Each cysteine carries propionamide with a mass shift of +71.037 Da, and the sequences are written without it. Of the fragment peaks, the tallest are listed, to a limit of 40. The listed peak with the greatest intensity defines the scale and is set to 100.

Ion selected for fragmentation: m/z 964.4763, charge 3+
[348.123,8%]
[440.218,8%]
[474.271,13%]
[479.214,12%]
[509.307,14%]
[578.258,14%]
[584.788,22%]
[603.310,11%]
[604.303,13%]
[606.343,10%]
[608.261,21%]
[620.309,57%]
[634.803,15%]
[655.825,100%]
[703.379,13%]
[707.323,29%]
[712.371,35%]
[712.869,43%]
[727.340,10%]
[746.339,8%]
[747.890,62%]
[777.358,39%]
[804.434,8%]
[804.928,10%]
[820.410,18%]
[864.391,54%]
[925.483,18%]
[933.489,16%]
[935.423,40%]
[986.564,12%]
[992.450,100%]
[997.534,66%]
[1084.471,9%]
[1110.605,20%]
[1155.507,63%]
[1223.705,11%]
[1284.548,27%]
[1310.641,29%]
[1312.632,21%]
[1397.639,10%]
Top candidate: ILGPGAGEMVNEAALALEYGASCEDIAR (90%)
PTMs: only the fixed ones | Calculated monoisotopic mass: 2890.3841 Da | Precursor mass error: +7.9 ppm | Share of listed intensity explained: 40% | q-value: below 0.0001 | Source protein: Dihydrolipoyl dehydrogenase, mitochondrial (DLD, P09622) | Taxon: Homo sapiens
Annotation:
[348.123,8%] none
[440.218,8%] none
[474.271,13%] y4
[479.214,12%] none
[509.307,14%] b6
[578.258,14%] y10++
[584.788,22%] none
[603.310,11%] y5
[604.303,13%] none
[606.343,10%] none
[608.261,21%] none
[620.309,57%] none
[634.803,15%] none
[655.825,100%] none
[703.379,13%] none
[707.323,29%] none
[712.371,35%] none
[712.869,43%] none
[727.340,10%] none
[746.339,8%] none
[747.890,62%] none
[777.358,39%] y6
[804.434,8%] none
[804.928,10%] none
[820.410,18%] none
[864.391,54%] y7
[925.483,18%] b10
[933.489,16%] none
[935.423,40%] y8
[986.564,12%] none
[992.450,100%] y9
[997.534,66%] none
[1084.471,9%] none
[1110.605,20%] none
[1155.507,63%] y10
[1223.705,11%] none
[1284.548,27%] y11
[1310.641,29%] b14
[1312.632,21%] none
[1397.639,10%] y12

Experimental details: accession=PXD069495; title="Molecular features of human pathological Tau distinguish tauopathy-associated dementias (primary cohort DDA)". Sample source (organism): Homo sapiens. Conditions of this sample: material: cerebral cortex; clinical group: Alzheimer disease; extract: sarkosyl-insoluble fraction. The sample was digested using trypsin. Which instrument? timsTOF Pro.